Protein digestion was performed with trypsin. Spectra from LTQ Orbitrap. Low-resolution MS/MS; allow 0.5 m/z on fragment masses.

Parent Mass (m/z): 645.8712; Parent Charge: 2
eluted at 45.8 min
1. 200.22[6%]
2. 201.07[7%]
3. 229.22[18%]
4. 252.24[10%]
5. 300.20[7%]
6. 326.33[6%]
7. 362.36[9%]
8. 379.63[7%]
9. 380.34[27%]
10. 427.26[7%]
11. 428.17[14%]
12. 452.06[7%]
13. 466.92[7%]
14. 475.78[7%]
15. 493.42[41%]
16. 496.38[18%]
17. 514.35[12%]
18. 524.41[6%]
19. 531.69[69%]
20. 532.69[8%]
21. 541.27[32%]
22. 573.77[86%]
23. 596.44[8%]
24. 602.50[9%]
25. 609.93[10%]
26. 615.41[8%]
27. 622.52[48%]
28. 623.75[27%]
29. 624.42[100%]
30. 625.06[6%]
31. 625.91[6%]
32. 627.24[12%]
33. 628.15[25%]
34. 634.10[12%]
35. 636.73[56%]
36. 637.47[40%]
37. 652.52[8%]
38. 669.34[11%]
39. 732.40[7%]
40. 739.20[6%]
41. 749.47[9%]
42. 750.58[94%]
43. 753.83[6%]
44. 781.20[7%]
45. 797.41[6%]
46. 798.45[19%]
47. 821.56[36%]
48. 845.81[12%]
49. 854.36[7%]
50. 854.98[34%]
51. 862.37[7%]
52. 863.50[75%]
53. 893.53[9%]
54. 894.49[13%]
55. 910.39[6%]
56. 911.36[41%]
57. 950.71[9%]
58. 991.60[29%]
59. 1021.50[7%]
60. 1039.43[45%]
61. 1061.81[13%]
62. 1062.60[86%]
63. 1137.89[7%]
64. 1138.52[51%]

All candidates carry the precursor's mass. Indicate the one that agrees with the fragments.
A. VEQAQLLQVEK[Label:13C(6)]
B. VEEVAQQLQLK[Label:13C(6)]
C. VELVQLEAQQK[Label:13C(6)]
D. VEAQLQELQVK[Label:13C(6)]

Option D, VEAQLQELQVK[Label:13C(6)].

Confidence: 99%
Fragment matches: 252.24 y2; 380.34 y3; 493.42 y4; 622.52 y5; 750.58 y6; 863.50 y7; 991.60 y8; 496.38 y8²⁺; 1062.60 y9; 531.69 y9²⁺; 596.44 y10²⁺; 229.22 b2; 300.20 b3; 428.17 b4; 541.27 b5; 669.34 b6; 798.45 b7; 911.36 b8; 1039.43 b9; 1138.52 b10; 362.36 y3-H2O; 732.40 y6-H2O; 524.41 b5-NH3; 893.53 b8-H2O; 894.49 b8-NH3; 1021.50 b9-H2O; 201.07 a2; 636.73 parent-H2O²⁺